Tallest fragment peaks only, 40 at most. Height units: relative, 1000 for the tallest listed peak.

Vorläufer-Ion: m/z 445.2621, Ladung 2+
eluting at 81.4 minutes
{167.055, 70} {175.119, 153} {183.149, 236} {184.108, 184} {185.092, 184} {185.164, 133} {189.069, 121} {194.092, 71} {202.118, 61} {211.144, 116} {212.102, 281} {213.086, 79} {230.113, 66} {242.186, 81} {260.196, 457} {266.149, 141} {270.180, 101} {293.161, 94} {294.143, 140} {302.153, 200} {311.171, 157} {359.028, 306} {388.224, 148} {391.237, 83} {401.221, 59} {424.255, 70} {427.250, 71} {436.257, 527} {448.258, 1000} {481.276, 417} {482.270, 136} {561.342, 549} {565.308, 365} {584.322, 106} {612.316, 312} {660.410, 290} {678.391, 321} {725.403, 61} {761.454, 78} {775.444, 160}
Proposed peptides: {"QTVIGMLK": "99%"}
Elemental formula: C39H72N10O11S
Precursor mass error: -0.7 ppm
Species: Ruegeria pomeroyi
Neutral mass: 888.510 Da
Stretches of unproven order: L7-K8
Ion assignments: 189.069 GM internal; 202.118 a2+; 212.102 b2-H2O+; 213.086 b2-NH3+; 230.113 b2+; 242.186 y2-H2O+; 260.196 y2+; 270.180 VIG internal; 302.153 IGM internal; 311.171 b3-H2O+; 391.237 y3+; 401.221 VIGM internal; 424.255 b4-H2O+; 436.257 precursor-H2O++; 448.258 y4+; 481.276 b5-H2O+; 561.342 y5+; 612.316 b6-H2O+; 660.410 y6+; 725.403 b7-H2O+; 761.454 y7+

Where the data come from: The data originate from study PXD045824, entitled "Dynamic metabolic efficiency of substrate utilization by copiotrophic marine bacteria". Organisms in this study: Alteromonas macleodii and Ruegeria pomeroyi DSS-3. Sample details: strain: DSS-3; material: cells; medium: acetate. The protein sample was treated with trypsin for digestion. The instrument in this experiment was Orbitrap Fusion.